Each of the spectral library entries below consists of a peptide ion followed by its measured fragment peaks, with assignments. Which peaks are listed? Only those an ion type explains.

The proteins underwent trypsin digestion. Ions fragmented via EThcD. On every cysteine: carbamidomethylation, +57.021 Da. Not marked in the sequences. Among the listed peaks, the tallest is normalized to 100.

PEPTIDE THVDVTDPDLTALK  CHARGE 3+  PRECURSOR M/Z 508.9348
147.113(5) <y1>
201.123(9) <internal-VT>
315.215(6) <z3>
327.166(17) <b6++>
355.208(9) <c3>
375.674(23) <b7-H2O++>
379.226(100) <y7++>
384.679(39) <b7++>
399.260(4) <internal-LTAL>
416.262(13) <z4>
432.281(8) <y4>
436.740(21) <y8++>
470.235(6) <c4>
502.931(13) <prec-H2O+++>
503.265(13) <prec-H2O+++ iso1>
529.346(13) <z5>
545.365(6) <y5>
552.277(14) <b5>
569.303(5) <c5>
653.324(14) <b6>
660.391(6) <y6>
670.350(24) <c6>
698.359(21) <c13++>
704.365(19) <z13++>
768.351(62) <b7>
856.453(9) <z8>
872.471(14) <y8>
882.430(8) <c8>
957.499(5) <z9>
997.457(26) <c9>
1056.568(7) <z10>
1110.541(28) <c10>
1171.594(14) <z11>
1211.589(11) <c11>
1270.663(6) <z12>
1271.664(7) <z12+H>
1282.626(11) <c12>
1395.707(13) <c13>
Estimated confidence: 99%

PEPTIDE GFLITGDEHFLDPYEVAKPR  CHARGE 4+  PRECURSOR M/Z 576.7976
177.102(16) <a2>
205.097(31) <b2>
318.181(45) <b3>
342.201(27) <z6++>
384.247(25) <z3>
400.266(37) <y3>
431.265(30) <b4>
455.284(29) <z4>
471.303(18) <y4>
525.775(13) <y18++++>
526.025(28) <y18++++ iso1>
526.275(19) <y18++++ iso2>
532.311(17) <b5>
554.352(13) <z5>
586.315(15) <z10++>
591.624(40) <y15+++>
594.323(11) <y10++>
606.360(23) <c6>
625.307(70) <y16+++>
659.848(19) <z11++>
663.001(96) <y17+++>
667.858(21) <y11++>
695.356(53) <z18+++>
700.696(100) <y18+++>
728.378(45) <z12++>
736.387(25) <y12++>
744.379(46) <z19+++>
792.899(29) <z13++>
811.896(17) <c14++>
850.423(49) <c8>
876.416(31) <c15++>
878.923(26) <z15++>
886.932(15) <y15++>
925.950(47) <c16++>
929.445(22) <z16++>
961.473(50) <c17++>
987.487(20) <c9>
1074.042(43) <c19++>
1247.638(33) <c11>
1622.779(29) <c14>
Estimated confidence: 99%